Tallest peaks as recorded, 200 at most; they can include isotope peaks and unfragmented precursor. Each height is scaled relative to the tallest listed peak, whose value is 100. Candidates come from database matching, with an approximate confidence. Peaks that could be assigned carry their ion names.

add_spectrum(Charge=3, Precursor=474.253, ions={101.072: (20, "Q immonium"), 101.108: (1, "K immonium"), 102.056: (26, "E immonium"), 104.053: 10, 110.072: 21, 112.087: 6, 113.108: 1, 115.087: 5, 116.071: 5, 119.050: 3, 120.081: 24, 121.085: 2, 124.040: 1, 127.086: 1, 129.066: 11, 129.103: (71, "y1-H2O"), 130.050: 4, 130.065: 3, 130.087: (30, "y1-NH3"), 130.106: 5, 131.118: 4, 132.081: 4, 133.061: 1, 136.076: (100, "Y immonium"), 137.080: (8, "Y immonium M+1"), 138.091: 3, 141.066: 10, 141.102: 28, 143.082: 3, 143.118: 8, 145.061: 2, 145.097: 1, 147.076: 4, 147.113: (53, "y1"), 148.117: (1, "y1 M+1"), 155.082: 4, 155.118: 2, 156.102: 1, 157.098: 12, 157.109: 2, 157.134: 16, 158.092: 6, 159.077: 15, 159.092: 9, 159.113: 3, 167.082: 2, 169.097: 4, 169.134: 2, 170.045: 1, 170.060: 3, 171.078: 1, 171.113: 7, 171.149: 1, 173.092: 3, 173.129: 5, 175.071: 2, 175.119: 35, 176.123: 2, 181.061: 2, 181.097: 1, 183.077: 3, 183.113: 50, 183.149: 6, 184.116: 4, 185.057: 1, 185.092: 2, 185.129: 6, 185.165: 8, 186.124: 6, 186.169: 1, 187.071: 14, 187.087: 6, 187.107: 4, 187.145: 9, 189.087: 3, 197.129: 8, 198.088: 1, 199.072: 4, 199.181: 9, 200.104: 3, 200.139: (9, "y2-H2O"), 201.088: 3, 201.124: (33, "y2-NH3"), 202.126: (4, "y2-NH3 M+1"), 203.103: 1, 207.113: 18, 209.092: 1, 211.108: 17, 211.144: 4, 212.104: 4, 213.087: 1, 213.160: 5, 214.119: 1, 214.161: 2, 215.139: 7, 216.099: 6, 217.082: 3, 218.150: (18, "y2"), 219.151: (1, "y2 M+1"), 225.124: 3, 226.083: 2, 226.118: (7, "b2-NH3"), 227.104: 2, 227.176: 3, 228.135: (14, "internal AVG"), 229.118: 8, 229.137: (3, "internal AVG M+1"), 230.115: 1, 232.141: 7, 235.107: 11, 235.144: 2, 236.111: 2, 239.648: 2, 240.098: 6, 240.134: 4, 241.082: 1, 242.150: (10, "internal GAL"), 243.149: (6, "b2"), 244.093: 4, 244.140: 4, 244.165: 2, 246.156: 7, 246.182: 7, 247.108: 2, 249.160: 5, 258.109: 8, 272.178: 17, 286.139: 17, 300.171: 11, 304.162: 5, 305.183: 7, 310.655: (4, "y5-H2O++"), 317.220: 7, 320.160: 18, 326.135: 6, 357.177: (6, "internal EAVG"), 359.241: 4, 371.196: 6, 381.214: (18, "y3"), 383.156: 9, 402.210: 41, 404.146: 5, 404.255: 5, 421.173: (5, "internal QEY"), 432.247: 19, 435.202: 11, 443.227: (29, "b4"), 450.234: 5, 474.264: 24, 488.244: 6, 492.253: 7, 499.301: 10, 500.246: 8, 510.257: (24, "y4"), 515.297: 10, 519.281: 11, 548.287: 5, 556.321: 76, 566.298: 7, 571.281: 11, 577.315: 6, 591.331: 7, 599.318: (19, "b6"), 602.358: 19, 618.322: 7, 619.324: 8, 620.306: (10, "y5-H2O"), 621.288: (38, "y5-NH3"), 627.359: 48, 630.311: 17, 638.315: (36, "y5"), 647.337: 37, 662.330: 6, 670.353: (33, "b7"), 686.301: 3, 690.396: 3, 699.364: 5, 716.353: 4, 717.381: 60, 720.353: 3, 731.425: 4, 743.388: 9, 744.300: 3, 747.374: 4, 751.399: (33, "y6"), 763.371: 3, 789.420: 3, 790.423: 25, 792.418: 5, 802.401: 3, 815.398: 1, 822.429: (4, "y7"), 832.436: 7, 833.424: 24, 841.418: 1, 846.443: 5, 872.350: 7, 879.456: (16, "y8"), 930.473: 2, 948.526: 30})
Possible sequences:
#1 NKEAVGALQEYAK	very high, 99%
Modifications: none; Chemical formula: C62H101N17O21; Bond coverage: 10 of 12; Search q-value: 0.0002; Protein match: Kinesin-like protein (Tb10.61.1750, Q388B7); Residues: 346-358; Species: Trypanosoma brucei; Precursor neutral mass: 1419.737 Da; Residues whose order the peaks leave open: N1-K2, E3-A4

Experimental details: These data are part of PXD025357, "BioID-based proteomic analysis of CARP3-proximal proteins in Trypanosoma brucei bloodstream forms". The analysed material came from Trypanosoma brucei. Conditions of this sample: material: cells; time: bloodstream form. Proteolysis: trypsin. Recorded on Q Exactive. Fragments with a clear isotope pattern were recalculated as singly charged ions.